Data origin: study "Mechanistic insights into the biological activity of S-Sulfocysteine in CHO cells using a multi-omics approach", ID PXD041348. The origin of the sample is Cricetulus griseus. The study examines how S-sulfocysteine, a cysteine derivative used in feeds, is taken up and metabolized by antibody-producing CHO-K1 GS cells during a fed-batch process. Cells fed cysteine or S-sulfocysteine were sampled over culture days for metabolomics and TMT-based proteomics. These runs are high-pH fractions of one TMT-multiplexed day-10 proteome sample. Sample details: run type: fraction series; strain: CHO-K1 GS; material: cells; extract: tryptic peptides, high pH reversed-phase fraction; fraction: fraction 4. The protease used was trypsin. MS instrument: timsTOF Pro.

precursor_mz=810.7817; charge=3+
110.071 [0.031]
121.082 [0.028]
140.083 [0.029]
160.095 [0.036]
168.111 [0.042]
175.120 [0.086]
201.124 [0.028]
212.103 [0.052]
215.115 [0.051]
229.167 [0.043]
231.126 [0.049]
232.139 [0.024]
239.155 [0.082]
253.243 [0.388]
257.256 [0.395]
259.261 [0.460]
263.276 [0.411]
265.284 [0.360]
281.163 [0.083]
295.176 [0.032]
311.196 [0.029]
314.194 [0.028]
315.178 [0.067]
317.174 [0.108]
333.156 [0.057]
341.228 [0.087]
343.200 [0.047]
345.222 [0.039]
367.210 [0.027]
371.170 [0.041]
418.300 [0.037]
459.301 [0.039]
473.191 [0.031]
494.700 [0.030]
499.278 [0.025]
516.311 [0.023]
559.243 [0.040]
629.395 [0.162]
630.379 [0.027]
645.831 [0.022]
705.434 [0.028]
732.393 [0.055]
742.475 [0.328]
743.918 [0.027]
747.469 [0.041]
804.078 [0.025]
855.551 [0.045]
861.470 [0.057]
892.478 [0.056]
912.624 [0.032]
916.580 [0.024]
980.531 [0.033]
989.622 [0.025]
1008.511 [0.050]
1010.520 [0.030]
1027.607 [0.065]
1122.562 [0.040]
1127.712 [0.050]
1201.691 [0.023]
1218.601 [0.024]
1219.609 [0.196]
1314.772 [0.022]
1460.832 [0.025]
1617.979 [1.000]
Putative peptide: [TMTpro]-PGGLLLGDLAPNFEANTTIGR - high
Modifications: a TMTpro tag on the N-terminus
Formula: C102[13C]7H177N27[15N]2O33
Share of listed intensity explained: 21%
Bond coverage: 13 of 20
Protein: Peroxiredoxin-6 (Prdx6, A0A8C2LBB3)
Organism: Cricetulus griseus
Precursor neutral mass: 2429.323 Da
Annotated peaks:
- 742.475: b5
- 1219.609: y11
- 629.395: b4
- 175.120: y1
- 1027.607: b8
- 892.478: y17-H2O++
- 732.393: y7
- 215.115: y2-NH3
- 1008.511: y9
- 855.551: b6
- 1122.562: y10
- 345.222: y3
- 232.139: y2
- 516.311: b3
- 645.831: y12++